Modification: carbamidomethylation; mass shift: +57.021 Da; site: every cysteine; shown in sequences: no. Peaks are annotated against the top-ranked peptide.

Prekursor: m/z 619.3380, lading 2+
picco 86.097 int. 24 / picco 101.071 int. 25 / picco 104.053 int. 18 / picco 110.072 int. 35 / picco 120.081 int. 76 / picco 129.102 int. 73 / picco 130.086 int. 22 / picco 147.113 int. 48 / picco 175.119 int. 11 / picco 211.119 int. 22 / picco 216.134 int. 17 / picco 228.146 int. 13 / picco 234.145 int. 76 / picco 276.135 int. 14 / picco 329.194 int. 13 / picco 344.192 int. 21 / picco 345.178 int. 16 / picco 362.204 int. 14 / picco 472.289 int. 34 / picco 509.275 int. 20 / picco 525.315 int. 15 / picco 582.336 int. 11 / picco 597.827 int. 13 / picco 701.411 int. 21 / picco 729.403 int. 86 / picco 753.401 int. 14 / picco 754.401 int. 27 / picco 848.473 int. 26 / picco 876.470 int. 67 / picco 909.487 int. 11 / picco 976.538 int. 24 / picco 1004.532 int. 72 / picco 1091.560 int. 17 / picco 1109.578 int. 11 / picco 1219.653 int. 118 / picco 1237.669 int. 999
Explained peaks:
- y1+ +K, 147.11
- y2+ +S, 234.15
- y3+ +Q, 362.20
- y4+ +F, 509.28
- y8+, 909.49
- b2+ +AR, 228.15
- b3+ +T, 329.19
- b5+ +PV, 525.32
- b6+ +G, 582.34
- b7+ +F, 729.40
- b8+ +F, 876.47
- b9+ +Q, 1004.53
- b10+ +S, 1091.56
- y1-H2O+, 129.10
- y1-NH3+, 130.09
- y2-H2O+, 216.13
- y3-H2O+, 344.19
- y3-NH3+, 345.18
- b2-NH3+, 211.12
- a7+, 701.41
- a8+, 848.47
- a9+, 976.54
- precursor+, 1237.67
- Q immonium, 101.07
- F immonium, 120.08
Proposed peptide: ARTPVGFFQSK, probability 99%
PTMs: none | Elemental formula: C57H88N16O15 | Error: -0.0 ppm | Share of listed intensity explained: 85% | Backbone bonds with an ion: 8 of 10 | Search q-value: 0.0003 | Protein match: Vitellogenin (NEMVEDRAFT_v1g205229, A7S177) | Protein positions: 1284-1294 | Species: Nematostella vectensis | Order not shown by the fragments: A1-R2, P4-V5

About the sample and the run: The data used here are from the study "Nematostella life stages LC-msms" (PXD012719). The origin of the sample is Nematostella vectensis. The proteins underwent trypsin digestion. Data acquired on Q Exactive. Where isotope peaks gave a fragment's charge, it was converted to its singly charged m/z.